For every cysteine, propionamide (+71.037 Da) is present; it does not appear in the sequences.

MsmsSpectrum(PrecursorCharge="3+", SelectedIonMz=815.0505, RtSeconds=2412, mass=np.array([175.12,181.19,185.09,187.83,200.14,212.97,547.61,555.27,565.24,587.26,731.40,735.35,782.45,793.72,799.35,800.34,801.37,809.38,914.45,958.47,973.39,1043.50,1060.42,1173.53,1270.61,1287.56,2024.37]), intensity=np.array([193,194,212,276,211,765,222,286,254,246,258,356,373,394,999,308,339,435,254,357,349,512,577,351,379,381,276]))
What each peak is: 175.12 -> y1, 565.24 -> y5, 799.35 -> y7, 973.39 -> y8, 1060.42 -> y9, 1173.53 -> y10, 587.26 -> y10^2, 1287.56 -> y11, 200.14 -> b2, 801.37 -> b9, 914.45 -> b10, 1043.50 -> b11, 1270.61 -> b13, 735.35 -> y7-64, 793.72 -> precursor-64^3, 809.38 -> precursor-17^3
Assignment: KAEASGADALELNLSCPHGM(ox)GER [0.99]
PTMs: oxidation on M20
Calculated mass: 2442.1268 Da
Share of listed intensity explained: 64%
Bond coverage: 11 of 22

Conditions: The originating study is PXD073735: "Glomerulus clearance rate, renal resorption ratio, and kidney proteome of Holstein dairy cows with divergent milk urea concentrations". The sample material stems from Bos taurus. Recorded for this sample: strain: German Holstein; material: kidney cortex and medulla; medium: total mixed ration, 15% crude protein. Protease: trypsin. The experiment used Q Exactive HF as its mass spectrometer.